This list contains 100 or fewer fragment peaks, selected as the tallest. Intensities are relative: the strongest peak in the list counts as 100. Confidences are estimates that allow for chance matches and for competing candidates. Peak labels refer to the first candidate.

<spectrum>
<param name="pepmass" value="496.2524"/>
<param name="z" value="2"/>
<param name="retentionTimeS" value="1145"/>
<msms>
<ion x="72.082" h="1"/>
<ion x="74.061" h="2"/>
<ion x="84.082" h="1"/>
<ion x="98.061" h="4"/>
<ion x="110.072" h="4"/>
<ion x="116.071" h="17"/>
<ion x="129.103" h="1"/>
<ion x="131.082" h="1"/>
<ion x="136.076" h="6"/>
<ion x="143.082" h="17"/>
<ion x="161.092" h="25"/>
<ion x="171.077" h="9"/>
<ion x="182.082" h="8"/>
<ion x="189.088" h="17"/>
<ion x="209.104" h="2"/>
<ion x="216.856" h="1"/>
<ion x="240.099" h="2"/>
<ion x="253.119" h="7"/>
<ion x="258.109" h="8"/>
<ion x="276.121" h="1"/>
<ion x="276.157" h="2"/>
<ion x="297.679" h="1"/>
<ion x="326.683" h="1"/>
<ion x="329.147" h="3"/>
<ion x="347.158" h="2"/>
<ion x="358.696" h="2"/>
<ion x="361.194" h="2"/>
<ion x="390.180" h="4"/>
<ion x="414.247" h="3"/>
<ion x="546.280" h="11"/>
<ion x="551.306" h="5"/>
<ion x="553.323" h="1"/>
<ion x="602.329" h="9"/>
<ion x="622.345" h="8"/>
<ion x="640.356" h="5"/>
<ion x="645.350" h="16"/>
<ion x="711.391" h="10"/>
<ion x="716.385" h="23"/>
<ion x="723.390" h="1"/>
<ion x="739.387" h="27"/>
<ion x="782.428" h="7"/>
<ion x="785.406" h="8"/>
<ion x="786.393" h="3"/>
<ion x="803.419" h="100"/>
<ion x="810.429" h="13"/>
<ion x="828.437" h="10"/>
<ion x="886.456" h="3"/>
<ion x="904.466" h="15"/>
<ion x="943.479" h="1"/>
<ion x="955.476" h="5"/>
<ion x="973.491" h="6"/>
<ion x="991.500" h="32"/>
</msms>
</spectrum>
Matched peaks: Imm-V = 72.082; Imm-T = 74.061; Imm-H = 110.072; Imm-Y = 136.076; a2 = 161.092; b2-H2O = 171.077; y1 = 182.082; b2 = 189.088; int(HA) = 209.104; y2 = 253.119; b3-H2O = 258.109; b3 = 276.121; b4-H2O = 329.147; b4 = 347.158; y6++ = 358.696; b7-H2O++ = 361.194; y3 = 390.180; int(SAVR) = 414.247; y4 = 546.280; b6 = 602.329; y5 = 645.350; a7 = 711.391; y6 = 716.385; b7 = 739.387; a8 = 782.428; y7-H2O = 785.406; y7-NH3 = 786.393; y7 = 803.419; b8 = 810.429; y8-H2O = 886.456; y8 = 904.466; precursor = 991.500
Best candidate: STSAVRHAY (confidence 0.99)
Modified residues: none; Chemical formula: C42H66N14O14; Calculated monoisotopic mass: 990.4883 Da; Backbone bonds with an ion: 8 of 8; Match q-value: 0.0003; Protein match: Stalled ribosome sensor GCN1 (GCN1, Q92616); Protein positions: 438-446; Taxon: Homo sapiens

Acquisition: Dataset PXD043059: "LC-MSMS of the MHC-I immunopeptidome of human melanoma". The sample material stems from Homo sapiens. Conditions of this sample: extract: MHC class I immunoprecipitated peptides. Digestion protocol: none (no protease). MS/MS acquired on orbitrap.